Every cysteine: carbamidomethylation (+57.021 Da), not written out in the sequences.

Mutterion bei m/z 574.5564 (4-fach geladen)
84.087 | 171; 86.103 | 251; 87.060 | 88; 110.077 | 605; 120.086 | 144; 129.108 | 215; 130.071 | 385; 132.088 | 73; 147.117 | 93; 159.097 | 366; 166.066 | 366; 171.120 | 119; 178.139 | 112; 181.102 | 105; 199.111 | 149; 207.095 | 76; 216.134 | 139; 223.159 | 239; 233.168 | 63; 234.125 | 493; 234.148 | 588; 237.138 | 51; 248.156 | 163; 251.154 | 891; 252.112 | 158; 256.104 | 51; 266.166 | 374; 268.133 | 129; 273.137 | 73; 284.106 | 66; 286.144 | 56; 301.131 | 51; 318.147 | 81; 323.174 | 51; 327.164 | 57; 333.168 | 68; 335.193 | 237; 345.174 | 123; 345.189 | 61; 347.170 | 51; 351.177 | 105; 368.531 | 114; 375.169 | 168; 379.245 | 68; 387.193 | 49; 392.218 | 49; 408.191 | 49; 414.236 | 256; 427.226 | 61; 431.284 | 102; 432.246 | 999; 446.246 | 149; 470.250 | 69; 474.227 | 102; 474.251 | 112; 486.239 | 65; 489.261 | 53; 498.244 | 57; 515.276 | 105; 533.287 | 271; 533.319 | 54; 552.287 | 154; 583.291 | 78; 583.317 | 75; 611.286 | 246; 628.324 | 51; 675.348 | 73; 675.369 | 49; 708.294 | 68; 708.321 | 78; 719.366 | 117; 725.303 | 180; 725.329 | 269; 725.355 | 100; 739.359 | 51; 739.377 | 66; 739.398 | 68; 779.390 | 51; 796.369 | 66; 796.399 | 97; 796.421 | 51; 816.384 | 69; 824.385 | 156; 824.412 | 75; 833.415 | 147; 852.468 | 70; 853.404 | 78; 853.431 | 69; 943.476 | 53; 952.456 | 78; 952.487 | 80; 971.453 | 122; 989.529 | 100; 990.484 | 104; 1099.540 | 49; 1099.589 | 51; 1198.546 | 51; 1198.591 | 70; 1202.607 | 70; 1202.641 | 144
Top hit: IHKPGYGVHNVFINWTPTSK (99%)
Formula: C108H159N29O27
Theoretical neutral mass: 2294.1960 Da
Precursor error: +0.2 ppm
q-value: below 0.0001
Fragment ions: y1 147.117, y3-H2O^2+ 159.097, y2-H2O 216.134, a2 223.159, y2 234.148, b2 251.154, int(PTS-H2O) 268.133, int(PTS) 286.144, int(PGY) 318.147, y3 335.193, y6-H2O^2+ 351.177, b10^3+ 368.531, int(PGYG) 375.169, b3 379.245, int(TPTS) 387.193, y4-H2O 414.236, y4 432.246, int(KPGY) 446.246, int(PGYGV) 474.227, int(WTPT) 486.239, int(HNVF) 498.244, y5-H2O 515.276, y5 533.287, b5 533.319, b10^2+ 552.287, int(PGYGVH) 611.286, b12^2+ 675.369, y6 719.366, y7-NH3 816.384, y7 833.415, b8 852.468, b9 989.529, b11 1202.641

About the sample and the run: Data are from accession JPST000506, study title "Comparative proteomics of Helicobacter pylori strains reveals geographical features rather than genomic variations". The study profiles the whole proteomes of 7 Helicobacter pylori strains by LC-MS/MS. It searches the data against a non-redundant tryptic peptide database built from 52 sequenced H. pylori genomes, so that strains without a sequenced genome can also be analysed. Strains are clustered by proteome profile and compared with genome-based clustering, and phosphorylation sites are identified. Sample conditions: organism: Helicobacter pylori. The proteins had been digested by trypsin.